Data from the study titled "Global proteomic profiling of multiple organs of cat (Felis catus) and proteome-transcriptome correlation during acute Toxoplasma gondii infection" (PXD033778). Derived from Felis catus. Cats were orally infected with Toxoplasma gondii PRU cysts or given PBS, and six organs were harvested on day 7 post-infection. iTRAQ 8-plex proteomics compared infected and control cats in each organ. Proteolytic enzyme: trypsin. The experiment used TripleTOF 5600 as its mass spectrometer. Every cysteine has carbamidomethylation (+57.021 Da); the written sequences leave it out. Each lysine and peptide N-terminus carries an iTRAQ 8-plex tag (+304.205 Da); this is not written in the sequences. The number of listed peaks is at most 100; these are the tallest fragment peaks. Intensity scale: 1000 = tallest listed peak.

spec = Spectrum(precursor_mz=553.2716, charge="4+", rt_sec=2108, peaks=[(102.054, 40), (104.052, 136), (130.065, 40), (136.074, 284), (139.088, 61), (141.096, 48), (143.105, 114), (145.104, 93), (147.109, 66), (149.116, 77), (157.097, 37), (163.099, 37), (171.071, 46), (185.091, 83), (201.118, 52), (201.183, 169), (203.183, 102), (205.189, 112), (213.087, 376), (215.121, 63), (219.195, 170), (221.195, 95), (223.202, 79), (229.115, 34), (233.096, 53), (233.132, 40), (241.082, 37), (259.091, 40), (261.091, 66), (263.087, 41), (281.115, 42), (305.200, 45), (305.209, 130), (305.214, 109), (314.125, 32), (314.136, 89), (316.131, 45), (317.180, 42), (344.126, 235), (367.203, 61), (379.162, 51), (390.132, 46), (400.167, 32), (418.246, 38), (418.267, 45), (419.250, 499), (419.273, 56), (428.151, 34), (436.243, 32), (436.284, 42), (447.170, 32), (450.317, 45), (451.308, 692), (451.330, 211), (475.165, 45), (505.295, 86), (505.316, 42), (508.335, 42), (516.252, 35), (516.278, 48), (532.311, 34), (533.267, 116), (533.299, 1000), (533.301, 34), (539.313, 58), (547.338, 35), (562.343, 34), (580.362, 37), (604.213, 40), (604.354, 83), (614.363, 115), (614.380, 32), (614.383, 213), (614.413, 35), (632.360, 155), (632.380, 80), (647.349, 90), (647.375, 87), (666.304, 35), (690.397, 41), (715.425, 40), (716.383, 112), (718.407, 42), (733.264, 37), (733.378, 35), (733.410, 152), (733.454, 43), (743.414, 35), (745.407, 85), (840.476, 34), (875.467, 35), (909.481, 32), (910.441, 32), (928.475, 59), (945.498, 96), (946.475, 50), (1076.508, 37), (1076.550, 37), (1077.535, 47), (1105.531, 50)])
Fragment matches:
  102.054 immonium E
  104.052 immonium M
  136.074 immonium Y
  305.214 whole tag
  314.136 internal-TPD
  344.126 internal-PDM
  390.132 internal-MEE
  419.250 b1
  475.165 internal-PDMM
  505.295 a2
  516.278 b2-NH3
  533.299 b2
  604.213 internal-PDMME
  614.363 b3-H2O
  614.380 y2
  632.360 b3
  716.383 b4-NH3
  733.410 b4
  928.475 b6-NH3
  945.498 b6
  1076.550 b7
Best match: NNVTPDMMEEMYK
Confidence: firm, 99%
PTMs: only the fixed ones
Theoretical neutral mass: 2209.0679 Da
Precursor mass error: -4.8 ppm
Cleavages seen: 7 of 12
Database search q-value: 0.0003
Protein: Large ribosomal subunit protein uL18 (RPL5, A0ABI7XNL3)
Taxon: Felis catus
Measured neutral mass: 2209.057 Da
Order taken from the database: P5-D6, M8-M11, Y12-K13